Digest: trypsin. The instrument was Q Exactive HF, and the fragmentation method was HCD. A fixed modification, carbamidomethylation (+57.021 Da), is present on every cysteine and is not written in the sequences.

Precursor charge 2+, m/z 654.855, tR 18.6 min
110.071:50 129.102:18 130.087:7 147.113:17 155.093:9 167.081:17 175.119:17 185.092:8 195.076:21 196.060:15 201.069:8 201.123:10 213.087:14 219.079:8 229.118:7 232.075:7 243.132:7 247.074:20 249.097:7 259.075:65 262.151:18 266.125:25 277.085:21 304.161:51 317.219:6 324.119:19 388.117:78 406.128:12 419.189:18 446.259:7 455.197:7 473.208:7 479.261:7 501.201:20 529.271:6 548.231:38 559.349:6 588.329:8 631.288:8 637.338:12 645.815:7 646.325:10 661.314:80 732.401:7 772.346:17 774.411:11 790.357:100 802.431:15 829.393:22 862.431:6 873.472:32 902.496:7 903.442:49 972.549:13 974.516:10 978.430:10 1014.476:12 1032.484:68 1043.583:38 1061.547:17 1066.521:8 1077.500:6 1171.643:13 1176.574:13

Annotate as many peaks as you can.
  110.071 H immonium
  175.119 y1
  249.097 b2-NH3
  262.151 y2
  266.125 b2
  588.329 b6-H2O
  774.411 y7
  873.472 y8
  972.549 y9
  1043.583 y10
  1171.643 y11

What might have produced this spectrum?
HQAVVANVLDSR
Estimated probability: 0.99
Apparently also in the isolation window: MDSTANEIEAVK, 2+, precursor 654.31. Ions: y1 147.113, b2 247.074, y3 317.219, y4 446.259, y5 559.349, y7 802.431, y9 974.516, y10 1061.547, y11 1176.574